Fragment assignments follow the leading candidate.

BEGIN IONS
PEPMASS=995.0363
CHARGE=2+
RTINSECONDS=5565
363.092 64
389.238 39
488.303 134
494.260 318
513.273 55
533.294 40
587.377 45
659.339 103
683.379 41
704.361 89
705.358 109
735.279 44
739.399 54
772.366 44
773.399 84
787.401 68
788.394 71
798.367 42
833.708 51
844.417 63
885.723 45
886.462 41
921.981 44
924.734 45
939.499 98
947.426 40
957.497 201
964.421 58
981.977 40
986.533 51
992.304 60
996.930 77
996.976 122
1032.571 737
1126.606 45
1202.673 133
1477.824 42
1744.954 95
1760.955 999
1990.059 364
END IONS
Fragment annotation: 389.238 y3; 488.303 y4; 494.260 b5-H2O; 587.377 y5; 659.339 b6; 739.399 y14²⁺; 787.401 b7; 844.417 b8; 939.499 b9-H2O; 957.497 b9; 986.533 prec-NH3²⁺; 1032.571 y10; 1202.673 y12; 1477.824 y14; 1760.955 y17
What it could be:
1. DLPSVFQGLPAGYGVVELK - 99%
Elemental formula: C93H145N21O27; Monoisotopic mass: 1988.0619 Da; Error: -1.9 ppm; Cleavages seen: 9 of 18; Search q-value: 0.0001; Order not fixed by the main ion series: D1-L2, P3-V5, P10-G14, E17-K19

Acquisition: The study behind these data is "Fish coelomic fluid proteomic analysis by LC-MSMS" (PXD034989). Proteolysis: trypsin. Run on timsTOF Pro.